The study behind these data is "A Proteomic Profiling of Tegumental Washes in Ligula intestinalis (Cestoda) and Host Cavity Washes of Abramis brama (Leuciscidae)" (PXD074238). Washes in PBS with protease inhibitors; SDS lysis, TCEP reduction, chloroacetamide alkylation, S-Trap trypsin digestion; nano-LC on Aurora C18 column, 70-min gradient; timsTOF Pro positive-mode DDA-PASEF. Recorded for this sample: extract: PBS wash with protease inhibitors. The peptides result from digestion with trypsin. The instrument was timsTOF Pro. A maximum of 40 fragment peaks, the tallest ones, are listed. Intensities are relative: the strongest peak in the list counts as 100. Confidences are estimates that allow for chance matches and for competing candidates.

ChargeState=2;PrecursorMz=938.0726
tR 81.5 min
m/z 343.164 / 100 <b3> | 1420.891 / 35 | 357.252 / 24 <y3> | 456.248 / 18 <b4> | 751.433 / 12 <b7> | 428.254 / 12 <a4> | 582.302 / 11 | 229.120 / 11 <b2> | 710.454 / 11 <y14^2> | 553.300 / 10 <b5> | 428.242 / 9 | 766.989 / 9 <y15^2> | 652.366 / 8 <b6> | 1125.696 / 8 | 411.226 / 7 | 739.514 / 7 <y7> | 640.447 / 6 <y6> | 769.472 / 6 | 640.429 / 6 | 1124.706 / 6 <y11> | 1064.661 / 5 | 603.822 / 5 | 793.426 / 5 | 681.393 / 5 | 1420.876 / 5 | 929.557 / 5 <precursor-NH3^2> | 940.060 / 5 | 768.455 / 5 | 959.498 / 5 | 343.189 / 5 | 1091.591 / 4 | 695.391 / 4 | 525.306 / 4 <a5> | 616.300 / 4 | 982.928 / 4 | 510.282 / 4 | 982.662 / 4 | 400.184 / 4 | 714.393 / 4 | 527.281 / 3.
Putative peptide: DLNLPVVGSQIVGLIPLK (0.99)
Molecular formula: C87H151N21O24; Calculated mass: 1874.1241 Da; Intensity explained: 60%; Bonds covered: 9 of 17; Observed mass: 1874.131 Da; Order not shown by the fragments: D1-L2, G8-I11, G13-I15, P16-K18